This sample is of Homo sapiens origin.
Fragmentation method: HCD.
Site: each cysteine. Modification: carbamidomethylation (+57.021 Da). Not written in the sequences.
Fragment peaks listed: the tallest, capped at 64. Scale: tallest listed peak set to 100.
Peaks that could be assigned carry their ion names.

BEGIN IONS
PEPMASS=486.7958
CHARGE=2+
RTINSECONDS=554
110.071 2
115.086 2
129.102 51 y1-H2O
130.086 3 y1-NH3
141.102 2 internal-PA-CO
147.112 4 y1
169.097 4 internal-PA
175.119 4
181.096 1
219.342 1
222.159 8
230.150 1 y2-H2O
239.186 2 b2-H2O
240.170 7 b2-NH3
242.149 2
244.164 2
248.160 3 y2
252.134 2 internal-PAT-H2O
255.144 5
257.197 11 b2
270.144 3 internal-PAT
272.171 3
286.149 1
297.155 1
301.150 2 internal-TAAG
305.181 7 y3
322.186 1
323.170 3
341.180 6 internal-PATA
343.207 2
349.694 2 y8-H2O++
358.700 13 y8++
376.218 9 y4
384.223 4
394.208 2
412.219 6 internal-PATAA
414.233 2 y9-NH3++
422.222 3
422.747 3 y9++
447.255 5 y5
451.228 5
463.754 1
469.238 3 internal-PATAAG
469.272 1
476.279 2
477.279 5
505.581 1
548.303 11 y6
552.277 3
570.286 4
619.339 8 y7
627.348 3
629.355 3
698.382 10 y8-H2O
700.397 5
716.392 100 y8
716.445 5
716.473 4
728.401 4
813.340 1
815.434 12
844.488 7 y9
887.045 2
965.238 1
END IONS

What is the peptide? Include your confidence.
KKPATAAGTK
Est. probability: 99%

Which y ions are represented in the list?
y1, y2, y3, y4, y5, y6, y7, y8 and y9.